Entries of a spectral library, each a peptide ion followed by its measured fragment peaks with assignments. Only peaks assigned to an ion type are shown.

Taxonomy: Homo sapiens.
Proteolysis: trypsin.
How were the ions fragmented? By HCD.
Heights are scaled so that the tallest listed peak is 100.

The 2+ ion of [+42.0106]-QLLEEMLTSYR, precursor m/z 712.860
143.082 <10> "a1"
171.077 <88> "b1"
175.120 <12> "y1"
199.181 <16> "internal LL-CO"
215.140 <2> "internal LT"
225.124 <6> "internal LE-H2O"
227.176 <13> "internal LL"
243.135 <11> "internal LE"
256.166 <4> "a2"
259.094 <4> "internal EE"
284.161 <100> "b2"
338.183 <22> "y2"
356.219 <15> "internal LLE"
369.250 <3> "a3"
372.178 <8> "internal LEE"
397.246 <35> "b3"
425.216 <55> "y3"
485.263 <8> "internal LLEE"
526.264 <73> "y4"
639.349 <31> "y5"
655.332 <30> "b5"
770.389 <22> "y6"
786.373 <10> "b6"
899.433 <31> "y7"
1010.465 <5> "y8-H2O"
1028.475 <42> "y8"
1141.560 <15> "y9"
1254.650 <7> "y10"
How sure: 0.99